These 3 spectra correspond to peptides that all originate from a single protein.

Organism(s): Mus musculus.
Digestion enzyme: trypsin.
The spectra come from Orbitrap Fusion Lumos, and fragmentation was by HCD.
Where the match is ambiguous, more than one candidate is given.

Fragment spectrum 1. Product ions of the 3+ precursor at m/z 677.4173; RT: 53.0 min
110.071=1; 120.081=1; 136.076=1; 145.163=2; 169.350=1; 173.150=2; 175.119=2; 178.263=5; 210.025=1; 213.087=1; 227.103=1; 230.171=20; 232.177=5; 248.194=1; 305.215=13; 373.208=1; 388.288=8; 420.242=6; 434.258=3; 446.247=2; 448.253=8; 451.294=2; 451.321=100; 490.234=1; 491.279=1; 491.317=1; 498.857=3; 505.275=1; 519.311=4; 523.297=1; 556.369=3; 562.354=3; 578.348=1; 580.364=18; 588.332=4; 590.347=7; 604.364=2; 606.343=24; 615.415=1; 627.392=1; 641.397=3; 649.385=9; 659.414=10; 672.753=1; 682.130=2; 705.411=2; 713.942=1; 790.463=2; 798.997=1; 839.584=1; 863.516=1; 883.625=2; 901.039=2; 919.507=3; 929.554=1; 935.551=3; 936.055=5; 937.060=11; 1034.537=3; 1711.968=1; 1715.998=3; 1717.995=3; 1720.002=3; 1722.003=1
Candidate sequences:
  [+304.2071]-EGLTVDDIK[+304.2071]K[+304.2071] (0.99)
Interpreted peaks:
m/z 305.215: intact tag
m/z 434.258: b1
m/z 451.321: y1
m/z 491.279: b2
m/z 498.857: y3 2+
m/z 556.369: y4 2+
m/z 604.364: b3
m/z 705.411: b4
m/z 713.942: y7 2+
m/z 790.463: b9 2+
m/z 798.997: y9 2+
m/z 883.625: y2
m/z 919.507: b6
m/z 1034.537: b7

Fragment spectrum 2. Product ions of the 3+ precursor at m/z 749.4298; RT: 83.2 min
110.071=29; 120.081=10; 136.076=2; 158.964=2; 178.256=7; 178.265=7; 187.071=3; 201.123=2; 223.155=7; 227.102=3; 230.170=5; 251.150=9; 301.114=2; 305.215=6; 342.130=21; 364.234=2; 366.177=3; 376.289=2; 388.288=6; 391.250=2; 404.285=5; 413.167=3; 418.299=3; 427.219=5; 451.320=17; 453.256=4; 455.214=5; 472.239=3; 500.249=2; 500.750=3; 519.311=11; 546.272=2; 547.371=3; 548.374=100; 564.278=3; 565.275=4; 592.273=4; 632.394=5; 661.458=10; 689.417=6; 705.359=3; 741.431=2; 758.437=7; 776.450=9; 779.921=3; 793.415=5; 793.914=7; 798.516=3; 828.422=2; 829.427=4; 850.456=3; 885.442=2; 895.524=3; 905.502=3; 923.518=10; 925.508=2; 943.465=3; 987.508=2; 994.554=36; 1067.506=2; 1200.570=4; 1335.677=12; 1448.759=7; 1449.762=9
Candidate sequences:
  [+304.2071]-VDIGSFAPEDIHIPK[+304.2071] (0.99)
Interpreted peaks:
m/z 110.071: immonium H
m/z 120.081: immonium F
m/z 223.155: internal IH-CO
m/z 227.102: internal PE
m/z 251.150: internal IH
m/z 305.215: intact tag
m/z 342.130: internal PED
m/z 364.234: internal IHI
m/z 366.177: internal DIH
m/z 376.289: a1
m/z 391.250: y4-NH3 2+
m/z 404.285: b1
m/z 413.167: internal APED
m/z 451.320: y1
m/z 455.214: internal PEDI
m/z 519.311: b2
m/z 548.374: y2
m/z 592.273: internal PEDIH
m/z 632.394: b3
m/z 661.458: y3
m/z 689.417: b4
m/z 705.359: internal PEDIHI
m/z 758.437: b5-H2O
m/z 776.450: b5
m/z 793.415: b12 2+
m/z 793.914: b12 2+ iso1
m/z 798.516: y4
m/z 895.524: a6
m/z 905.502: b6-H2O
m/z 923.518: b6
m/z 994.554: b7
m/z 1335.677: b10
m/z 1448.759: b11
m/z 1449.762: b11 iso1

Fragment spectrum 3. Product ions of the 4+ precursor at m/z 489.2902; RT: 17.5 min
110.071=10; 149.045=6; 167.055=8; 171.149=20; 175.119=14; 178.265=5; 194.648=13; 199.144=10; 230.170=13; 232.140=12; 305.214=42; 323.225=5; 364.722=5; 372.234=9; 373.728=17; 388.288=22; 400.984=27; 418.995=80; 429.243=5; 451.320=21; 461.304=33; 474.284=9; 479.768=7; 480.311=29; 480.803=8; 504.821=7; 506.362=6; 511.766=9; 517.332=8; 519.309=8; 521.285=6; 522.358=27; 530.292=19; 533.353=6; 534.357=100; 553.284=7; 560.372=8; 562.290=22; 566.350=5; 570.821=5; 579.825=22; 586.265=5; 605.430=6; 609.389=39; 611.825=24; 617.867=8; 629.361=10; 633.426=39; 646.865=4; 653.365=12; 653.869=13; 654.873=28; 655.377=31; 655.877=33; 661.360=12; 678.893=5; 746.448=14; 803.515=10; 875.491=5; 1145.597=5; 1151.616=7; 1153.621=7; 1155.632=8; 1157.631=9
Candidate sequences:
  TK[+304.2071]VVVTM[+15.9949]EHSAK[+304.2071] (0.99)
Interpreted peaks:
m/z 110.071: immonium H
m/z 305.214: intact tag
m/z 364.722: y4-H2O 2+
m/z 373.728: y4 2+
m/z 429.243: y5-H2O 2+
m/z 451.320: y1
m/z 479.768: y6-CH4SO 2+
m/z 506.362: a2
m/z 511.766: y6 2+
m/z 517.332: b2-NH3
m/z 522.358: y2
m/z 530.292: y7-CH4SO 2+
m/z 534.357: b2
m/z 553.284: y7-H2O 2+
m/z 562.290: y7 2+
m/z 579.825: y8-CH4SO 2+
m/z 605.430: a3
m/z 609.389: y3
m/z 611.825: y8 2+
m/z 629.361: y9-CH4SO 2+
m/z 633.426: b3
m/z 661.360: y9 2+
m/z 746.448: y4
m/z 875.491: y5

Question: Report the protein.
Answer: Succinyl-CoA:3-ketoacid coenzyme A transferase 1, mitochondrial (Oxct1, Q9D0K2).

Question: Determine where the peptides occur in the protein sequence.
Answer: VDIGSFAPEDIHIPK (249-263), TKVVVTMEHSAK (435-446), EGLTVDDIKK (491-500).

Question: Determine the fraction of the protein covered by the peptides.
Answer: The protein has 520 residues and they cover 37 of them (7%).